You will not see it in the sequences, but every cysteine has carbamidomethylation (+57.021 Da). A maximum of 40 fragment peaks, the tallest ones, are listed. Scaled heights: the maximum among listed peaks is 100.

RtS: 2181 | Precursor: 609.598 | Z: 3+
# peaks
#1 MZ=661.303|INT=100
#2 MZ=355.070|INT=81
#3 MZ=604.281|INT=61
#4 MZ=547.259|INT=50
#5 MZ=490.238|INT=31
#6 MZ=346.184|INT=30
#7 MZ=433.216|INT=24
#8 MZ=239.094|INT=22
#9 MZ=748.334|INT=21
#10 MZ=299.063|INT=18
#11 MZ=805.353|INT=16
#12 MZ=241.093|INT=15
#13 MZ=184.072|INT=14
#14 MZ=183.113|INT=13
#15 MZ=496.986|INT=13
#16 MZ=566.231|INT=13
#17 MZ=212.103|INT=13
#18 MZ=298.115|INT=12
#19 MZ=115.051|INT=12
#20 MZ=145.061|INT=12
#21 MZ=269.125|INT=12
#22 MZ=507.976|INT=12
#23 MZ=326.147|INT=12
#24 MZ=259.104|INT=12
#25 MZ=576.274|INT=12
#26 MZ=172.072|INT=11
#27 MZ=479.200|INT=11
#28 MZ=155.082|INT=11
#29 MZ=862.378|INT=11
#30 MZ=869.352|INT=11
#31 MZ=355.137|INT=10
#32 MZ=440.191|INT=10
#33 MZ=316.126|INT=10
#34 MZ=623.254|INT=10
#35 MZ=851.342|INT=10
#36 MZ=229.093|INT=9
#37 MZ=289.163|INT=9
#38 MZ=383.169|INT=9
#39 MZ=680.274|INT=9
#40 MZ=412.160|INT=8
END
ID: [-17.0265]-QVPGGGGGGGSGGGGGSGGGGSGGGR [fairly confident]
PTMs: cyclisation to pyroglutamate on the N-terminus | Elemental formula: C68H107N29O31 | Calculated monoisotopic mass: 1825.7688 Da | Matched intensity: 62% | Bond coverage: 10 of 25 | From protein: Signal recognition particle subunit SRP68 (SRP68, Q9UHB9) | Taxon: Homo sapiens | Observed mass: 1825.772 Da | Order taken from the database: Q1-G14, G24-R26
What each peak is: 661.303 is y9 | 604.281 is y8 | 547.259 is y7 | 490.238 is y6 | 346.184 is y4 | 433.216 is y5 | 748.334 is y10 | 805.353 is y11 | 183.113 is a2 | 212.103 is internal-PGG | 115.051 is internal-GG | 145.061 is internal-GS | 269.125 is internal-PGGG | 326.147 is internal-PGGGG | 259.104 is internal-GGGS | 172.072 is internal-GGG | 155.082 is internal-PG | 862.378 is y12 | 229.093 is internal-GGGG | 289.163 is y3 | 383.169 is internal-PGGGGG

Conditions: Sample: Homo sapiens. Sample conditions: strain: HEK293T; material: cells; method: Q Exactive, data-dependent MS/MS. The sample was digested using trypsin. These are HCD spectra.